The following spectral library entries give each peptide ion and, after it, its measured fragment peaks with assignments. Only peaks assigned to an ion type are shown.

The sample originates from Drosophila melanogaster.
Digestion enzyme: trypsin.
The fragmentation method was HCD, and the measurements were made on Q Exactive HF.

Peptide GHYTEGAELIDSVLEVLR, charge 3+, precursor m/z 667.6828
101.071	25	internal GA-CO
102.055	32	imm E
110.071	42	imm H
129.065	20	internal GA
136.075	59	imm Y
175.118	48	y1
195.087	16	b2
199.179	29	internal LI-CO
201.123	14	internal ID-CO
215.138	19	internal EL-CO
227.175	16	internal LI
229.117	18	internal ID
240.096	36	internal EGA-H2O
243.132	21	internal EL
258.107	22	internal EGA
288.202	25	y2
359.152	19	internal TEGA
387.269	18	y3
516.311	39	y4
629.396	90	y5
716.293	26	b7
728.461	22	y6
815.494	47	y7
845.337	98	b8
930.526	100	y8
958.418	49	b9
Estimated confidence: very strong, 99%

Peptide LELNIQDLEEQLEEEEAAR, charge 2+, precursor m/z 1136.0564
175.119	24	y1
200.139	27	internal LN-CO
215.139	35	a2
225.123	9	b2-H2O
228.134	62	internal LN
242.150	11	internal IQ
243.134	100	b2
246.156	13	y2
317.193	24	y3
339.166	15	internal ELN-H2O
341.218	19	internal LNI
356.221	23	b3
357.177	36	internal ELN
442.266	14	a4
446.236	23	y4
452.250	13	b4-H2O
453.235	16	b4-NH3
470.261	61	b4
555.351	14	a5
566.320	9	b5-NH3
575.278	23	y5
583.346	24	b5
704.320	30	y6
833.363	35	y7
946.447	30	y8
1057.484	9	y9-NH3
1074.506	25	y9
1203.548	43	y10
1332.593	47	y11
1445.676	32	y12
1560.704	42	y13
1670.762	8	y14-H2O
1671.742	22	y14-NH3
1688.765	36	y14
1801.844	10	y15
1802.844	11	y15 isotope
Estimated confidence: very strong, 99%